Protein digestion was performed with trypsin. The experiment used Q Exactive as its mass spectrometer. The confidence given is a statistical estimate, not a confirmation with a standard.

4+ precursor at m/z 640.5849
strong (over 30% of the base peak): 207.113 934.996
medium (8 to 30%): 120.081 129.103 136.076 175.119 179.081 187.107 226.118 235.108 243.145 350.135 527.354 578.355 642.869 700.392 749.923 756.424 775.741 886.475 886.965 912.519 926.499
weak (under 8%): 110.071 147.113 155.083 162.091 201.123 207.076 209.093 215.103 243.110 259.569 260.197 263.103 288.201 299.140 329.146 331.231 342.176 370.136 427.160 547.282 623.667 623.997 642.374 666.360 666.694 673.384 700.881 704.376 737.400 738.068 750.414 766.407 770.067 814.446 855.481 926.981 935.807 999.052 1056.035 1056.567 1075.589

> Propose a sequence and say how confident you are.
SFDVNKPGSEVDEIRGGVAGGSILR, 99%

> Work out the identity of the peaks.
934.996 y19++ | 207.113 a2 | 120.081 imm(F) | 243.145 internal-NK | 775.741 y23+++ | 642.869 y13++ | 187.107 internal-DV-CO | 235.108 b2 | 886.475 y18++ | 700.392 y14++ | 926.499 y19-NH3++ | 578.355 y12++ | 350.135 b3 | 175.119 y1 | 749.923 y15++ | 215.103 internal-DV | 666.360 y20+++ | 623.997 y19+++ isotope | 737.400 y22+++ | 814.446 y16++ | 263.103 internal-FD | 704.376 y21+++ | 999.052 y20++ | 623.667 y19+++ | 329.146 internal-DVN | 288.201 y2 | 201.123 internal-SI | 155.083 internal-PG

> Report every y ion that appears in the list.
y1, y2, y12, y13, y14, y15, y16, y18, y19, y20, y21, y22 and y23.

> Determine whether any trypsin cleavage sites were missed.
1 in total, after R15.

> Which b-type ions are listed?
b2 and b3.

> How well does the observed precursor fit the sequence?
Against the calculated m/z of 640.5845, the error is +0.6 ppm.